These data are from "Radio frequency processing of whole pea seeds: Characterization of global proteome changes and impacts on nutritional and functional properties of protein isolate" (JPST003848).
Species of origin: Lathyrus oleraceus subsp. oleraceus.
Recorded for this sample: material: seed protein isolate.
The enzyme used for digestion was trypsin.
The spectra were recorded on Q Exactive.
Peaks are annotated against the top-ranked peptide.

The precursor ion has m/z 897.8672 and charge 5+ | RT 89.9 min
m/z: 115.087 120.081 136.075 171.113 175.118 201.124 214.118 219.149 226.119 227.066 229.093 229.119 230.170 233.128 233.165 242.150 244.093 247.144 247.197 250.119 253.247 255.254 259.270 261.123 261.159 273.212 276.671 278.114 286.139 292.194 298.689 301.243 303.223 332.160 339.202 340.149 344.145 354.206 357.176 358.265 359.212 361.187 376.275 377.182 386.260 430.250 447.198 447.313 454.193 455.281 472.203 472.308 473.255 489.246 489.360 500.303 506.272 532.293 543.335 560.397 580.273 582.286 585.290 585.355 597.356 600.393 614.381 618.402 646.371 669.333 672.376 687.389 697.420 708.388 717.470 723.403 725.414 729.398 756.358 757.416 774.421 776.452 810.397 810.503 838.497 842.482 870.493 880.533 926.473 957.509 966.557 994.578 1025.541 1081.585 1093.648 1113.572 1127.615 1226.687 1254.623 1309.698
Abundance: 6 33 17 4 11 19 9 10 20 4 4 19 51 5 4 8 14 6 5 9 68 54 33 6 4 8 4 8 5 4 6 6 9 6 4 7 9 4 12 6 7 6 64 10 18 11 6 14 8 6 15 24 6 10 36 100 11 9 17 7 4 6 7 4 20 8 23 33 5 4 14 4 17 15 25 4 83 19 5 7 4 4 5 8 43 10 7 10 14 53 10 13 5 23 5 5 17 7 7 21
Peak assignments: 376.275: y1; 230.170: whole tag; 120.081: immonium F; 136.075: immonium Y; 447.313: y2; 560.397: y3; 359.212: b1; 358.265: y1-H2O; 473.255: b2; 774.421: b5; 687.389: b4
Best hit: (+229.16)-ENITSFQGVLDGK(+229.16)YDDLSEQSFYM(+15.99)VGGIEEVIAK(+229.16) [0.60]
Neutral mass: 4484.300 Da